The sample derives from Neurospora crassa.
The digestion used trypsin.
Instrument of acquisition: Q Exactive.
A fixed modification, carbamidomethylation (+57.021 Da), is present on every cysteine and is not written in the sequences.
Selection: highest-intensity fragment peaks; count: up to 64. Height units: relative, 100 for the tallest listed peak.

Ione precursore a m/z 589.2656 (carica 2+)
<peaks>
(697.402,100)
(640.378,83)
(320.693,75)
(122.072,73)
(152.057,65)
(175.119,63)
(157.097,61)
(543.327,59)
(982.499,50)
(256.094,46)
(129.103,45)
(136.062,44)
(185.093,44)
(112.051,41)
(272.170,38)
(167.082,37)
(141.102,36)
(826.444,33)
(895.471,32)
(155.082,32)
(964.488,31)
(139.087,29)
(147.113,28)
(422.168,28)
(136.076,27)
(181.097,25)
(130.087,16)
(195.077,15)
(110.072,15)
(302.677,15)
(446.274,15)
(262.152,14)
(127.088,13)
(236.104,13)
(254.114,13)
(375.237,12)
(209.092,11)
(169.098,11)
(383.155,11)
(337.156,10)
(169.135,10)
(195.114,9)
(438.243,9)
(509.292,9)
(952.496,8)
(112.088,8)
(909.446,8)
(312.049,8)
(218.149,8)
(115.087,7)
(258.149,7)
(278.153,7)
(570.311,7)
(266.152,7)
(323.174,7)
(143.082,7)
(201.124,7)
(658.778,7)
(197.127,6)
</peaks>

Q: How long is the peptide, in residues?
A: Residue count: 11.

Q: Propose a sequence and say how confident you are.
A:
- PSS[Phospho]EGPPALSR	98%

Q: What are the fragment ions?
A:
y1 +R	175.119
y2 +S	262.152
y3 +L	375.237
y4 +A	446.274
y5 +P	543.327
y5^2	272.170
y6 +P	640.378
y6^2	320.693
y7 +G	697.402
y8 +E	826.444
b2 +PS	185.093
y9-H3PO4	895.471
y10-H3PO4	982.499
b2-H2O	167.082
b3-H3PO4	254.114
b4-H3PO4	383.155
a2	157.097
internal GP-CO	127.088
internal PA-CO	141.102
internal GP	155.082
internal PA	169.098
internal PP	195.114
internal LS	201.124
internal PPA	266.152
internal GPPA	323.174
imm. R-NH3	112.088

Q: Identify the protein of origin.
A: Inositol polyphosphate-related phosphatase domain-containing protein (NCU01047, Q1K8B9), residues 2 to 12.